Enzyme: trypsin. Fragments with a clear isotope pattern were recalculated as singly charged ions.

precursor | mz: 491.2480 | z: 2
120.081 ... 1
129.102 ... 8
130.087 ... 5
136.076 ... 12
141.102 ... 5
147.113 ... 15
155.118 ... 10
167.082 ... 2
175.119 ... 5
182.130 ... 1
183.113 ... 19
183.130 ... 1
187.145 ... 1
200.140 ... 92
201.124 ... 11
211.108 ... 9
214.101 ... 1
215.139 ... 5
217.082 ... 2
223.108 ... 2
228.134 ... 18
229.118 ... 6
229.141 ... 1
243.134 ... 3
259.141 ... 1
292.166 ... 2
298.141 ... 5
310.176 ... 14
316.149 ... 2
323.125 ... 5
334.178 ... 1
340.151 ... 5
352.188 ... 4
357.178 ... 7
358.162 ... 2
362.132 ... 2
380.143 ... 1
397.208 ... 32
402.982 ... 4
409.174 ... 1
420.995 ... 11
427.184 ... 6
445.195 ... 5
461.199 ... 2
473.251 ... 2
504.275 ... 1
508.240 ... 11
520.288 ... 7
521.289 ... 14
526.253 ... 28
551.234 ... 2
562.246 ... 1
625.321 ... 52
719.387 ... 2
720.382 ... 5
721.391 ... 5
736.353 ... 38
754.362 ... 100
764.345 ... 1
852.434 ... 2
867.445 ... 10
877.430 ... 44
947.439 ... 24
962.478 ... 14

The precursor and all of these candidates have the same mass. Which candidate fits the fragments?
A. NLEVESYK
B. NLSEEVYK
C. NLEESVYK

A: NLEVESYK. Per candidate, the matched b and y ions number 9 for A, 5 for B and 7 for C.

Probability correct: 0.99
Matched peaks: y1-H2O at 129.10; y1-NH3 at 130.09; Imm-Y at 136.08; y1 at 147.11; a2 at 200.14; int EV-CO at 201.12; b2-NH3 at 211.11; int LE-CO at 215.14; int ES at 217.08; b2 at 228.13; int EV at 229.12; int LE at 243.13; y2-H2O at 292.17; int VES-H2O at 298.14; y2 at 310.18; int VES at 316.15; b3-NH3 at 340.15; b3 at 357.18; int EVE at 358.16; int ESY-H2O at 362.13; int ESY at 380.14; y3 at 397.21; int EVES at 445.20; y4-H2O at 508.24; y4 at 526.25; y5 at 625.32; y6-H2O at 736.35; y6 at 754.36; y7 at 867.45